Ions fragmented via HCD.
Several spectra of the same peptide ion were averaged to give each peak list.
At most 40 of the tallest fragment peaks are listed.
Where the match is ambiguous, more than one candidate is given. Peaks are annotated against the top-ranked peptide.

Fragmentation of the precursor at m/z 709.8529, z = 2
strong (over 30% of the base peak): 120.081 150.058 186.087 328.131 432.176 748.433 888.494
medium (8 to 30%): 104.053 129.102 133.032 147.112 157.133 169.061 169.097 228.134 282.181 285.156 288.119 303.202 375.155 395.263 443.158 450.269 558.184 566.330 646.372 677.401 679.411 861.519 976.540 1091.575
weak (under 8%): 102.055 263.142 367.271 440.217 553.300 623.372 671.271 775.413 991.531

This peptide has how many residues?
The peptide has 13 residues.

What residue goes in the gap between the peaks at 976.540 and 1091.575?
Observed difference: 115.035. Matching residue: aspartate (D). Residue mass: 115.027.

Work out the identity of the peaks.
147.11 y1 | 303.20 y3 | 450.27 y4 | 677.40 y6 | 748.43 y7 | 861.52 y8 | 976.54 y9 | 1091.58 y10 | 328.13 b3 | 443.16 b4 | 558.18 b5 | 671.27 b6 | 129.10 y1-H2O | 120.08 imm F

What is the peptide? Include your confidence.
C(pyrocam)ALDDLANLFGVK (99%)